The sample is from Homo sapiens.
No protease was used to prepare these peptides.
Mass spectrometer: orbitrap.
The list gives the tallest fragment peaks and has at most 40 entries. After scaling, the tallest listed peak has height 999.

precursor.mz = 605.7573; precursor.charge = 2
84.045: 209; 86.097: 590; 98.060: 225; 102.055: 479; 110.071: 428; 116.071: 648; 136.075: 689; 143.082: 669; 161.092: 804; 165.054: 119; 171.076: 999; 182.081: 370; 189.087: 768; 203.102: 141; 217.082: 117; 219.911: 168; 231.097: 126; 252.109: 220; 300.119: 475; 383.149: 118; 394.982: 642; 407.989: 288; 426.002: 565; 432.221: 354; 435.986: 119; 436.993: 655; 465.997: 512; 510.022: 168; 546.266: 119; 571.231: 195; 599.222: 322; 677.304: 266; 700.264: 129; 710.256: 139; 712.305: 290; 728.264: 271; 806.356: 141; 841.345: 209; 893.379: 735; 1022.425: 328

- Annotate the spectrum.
  171.076,b2-18
161.092,a2
189.087,b2
893.379,y7
136.075,imm. Y
86.097,imm. L/I
102.055,imm. E
300.119,b3-18
110.071,imm. H
182.081,y1
432.221,y3
1022.425,y8
677.304,y5
252.109,int(NH)
84.045,imm. E-18
806.356,y6
203.102,int(TE-28)
231.097,int(TE)
546.266,y4
383.149,int(MNH)
217.082,int(ES)

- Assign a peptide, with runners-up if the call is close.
  STESEMNHLY, probability 99%